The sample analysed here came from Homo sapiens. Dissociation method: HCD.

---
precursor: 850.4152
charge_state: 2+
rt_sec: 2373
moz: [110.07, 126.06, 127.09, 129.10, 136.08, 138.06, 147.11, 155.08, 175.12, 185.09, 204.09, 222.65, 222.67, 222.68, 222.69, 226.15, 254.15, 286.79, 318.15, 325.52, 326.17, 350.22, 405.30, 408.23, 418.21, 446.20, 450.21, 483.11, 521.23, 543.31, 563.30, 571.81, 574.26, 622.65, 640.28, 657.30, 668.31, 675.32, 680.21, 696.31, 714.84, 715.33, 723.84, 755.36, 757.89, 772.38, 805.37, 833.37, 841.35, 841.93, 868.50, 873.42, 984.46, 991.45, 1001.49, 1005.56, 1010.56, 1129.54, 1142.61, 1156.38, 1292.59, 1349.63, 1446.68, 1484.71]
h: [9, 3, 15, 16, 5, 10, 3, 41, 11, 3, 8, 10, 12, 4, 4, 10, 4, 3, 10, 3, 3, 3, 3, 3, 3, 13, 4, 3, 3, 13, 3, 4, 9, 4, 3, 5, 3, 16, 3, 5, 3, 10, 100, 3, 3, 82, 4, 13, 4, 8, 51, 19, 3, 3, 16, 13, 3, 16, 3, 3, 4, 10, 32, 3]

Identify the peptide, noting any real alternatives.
{"GPVPGYQQTPPQGMSR": "near certain"}

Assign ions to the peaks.
127.09: a_2
136.08: imm. Y
155.08: b_2
175.12: y_1
226.15: a_3
254.15: b_3
318.15: internal PGY
408.23: b_5
446.20: internal PGYQ
450.21: y_4
574.26: internal PGYQQ
675.32: y_6
714.84: y_13-H2O²⁺
715.33: y_13-NH3²⁺
723.84: y_13²⁺
755.36: y_7-NH3
772.38: y_7
873.42: y_8
984.46: y_9-NH3
1001.49: y_9
1129.54: y_10
1292.59: y_11
1349.63: y_12
1446.68: y_13

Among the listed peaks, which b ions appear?
b2, b3 and b5.

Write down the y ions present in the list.
y1, y4, y6, y7, y8, y9, y10, y11, y12 and y13.

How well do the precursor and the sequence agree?
We calculate m/z 850.4147, so the error is +0.6 ppm.